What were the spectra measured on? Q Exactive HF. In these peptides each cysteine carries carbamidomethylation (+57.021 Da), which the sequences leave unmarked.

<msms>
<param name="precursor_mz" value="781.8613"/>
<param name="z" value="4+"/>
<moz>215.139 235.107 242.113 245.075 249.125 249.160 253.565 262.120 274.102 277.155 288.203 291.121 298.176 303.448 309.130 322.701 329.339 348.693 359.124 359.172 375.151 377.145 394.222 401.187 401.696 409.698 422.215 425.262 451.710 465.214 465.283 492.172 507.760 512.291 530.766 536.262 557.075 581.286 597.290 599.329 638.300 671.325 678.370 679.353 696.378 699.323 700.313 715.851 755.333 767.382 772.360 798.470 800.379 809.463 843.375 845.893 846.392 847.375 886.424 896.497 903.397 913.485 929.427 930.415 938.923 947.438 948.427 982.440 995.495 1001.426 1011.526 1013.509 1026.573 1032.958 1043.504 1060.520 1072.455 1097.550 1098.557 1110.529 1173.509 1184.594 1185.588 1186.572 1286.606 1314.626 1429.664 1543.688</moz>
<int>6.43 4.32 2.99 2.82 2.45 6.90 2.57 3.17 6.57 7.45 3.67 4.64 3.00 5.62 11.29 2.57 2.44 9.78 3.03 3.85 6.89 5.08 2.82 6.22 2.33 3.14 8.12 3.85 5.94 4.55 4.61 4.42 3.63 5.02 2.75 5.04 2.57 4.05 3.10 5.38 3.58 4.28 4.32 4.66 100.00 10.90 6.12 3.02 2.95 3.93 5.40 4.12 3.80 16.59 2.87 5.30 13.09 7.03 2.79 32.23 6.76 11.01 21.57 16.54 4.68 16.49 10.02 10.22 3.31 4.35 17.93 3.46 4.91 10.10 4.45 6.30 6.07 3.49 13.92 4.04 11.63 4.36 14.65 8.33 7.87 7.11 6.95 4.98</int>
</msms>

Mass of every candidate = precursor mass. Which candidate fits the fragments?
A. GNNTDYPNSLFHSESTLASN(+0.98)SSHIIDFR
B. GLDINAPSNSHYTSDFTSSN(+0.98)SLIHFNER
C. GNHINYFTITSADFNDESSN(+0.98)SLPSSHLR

Answer: C
Matched fragment ions of the b and y series: 0 for A, 0 for B and 29 for C.

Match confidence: very high
Ions assigned:
  696.378 y6
  896.497 y8
  929.427 b8-H2O
  1011.526 y9
  809.463 y7
  930.415 b8-NH3
  947.438 b8
  1185.588 y11
  1098.557 y10
  846.392 b7
  309.130 b3
  699.323 b6
  982.440 y18++
  1032.958 y19++
  948.427 b8 iso1
  348.693 y6++
  1186.572 y11 iso1
  422.215 b4
  1314.626 y12
  1429.664 y13
  375.151 TSAD internal
  903.397 y16++
  274.102 SAD internal
  215.139 TI internal
  1060.520 b9
  772.360 y14++
  599.329 y5
  845.893 y15++
  377.145 DFN internal
  536.262 b5
  512.291 y4
  1543.688 y14
  938.923 y17++
  679.353 y6-NH3
  291.121 b3-H2O
  465.214 b8-H2O++
  1043.504 b9-NH3
  492.172 DFND internal
  678.370 y6-H2O
  671.325 a6
  581.286 b10++
  425.262 y3
  288.203 y2
  262.120 FN internal
  359.124 NDE internal
  298.176 SLP internal
  245.075 DE internal
  394.222 a4
  530.766 b9++
  249.125 FT internal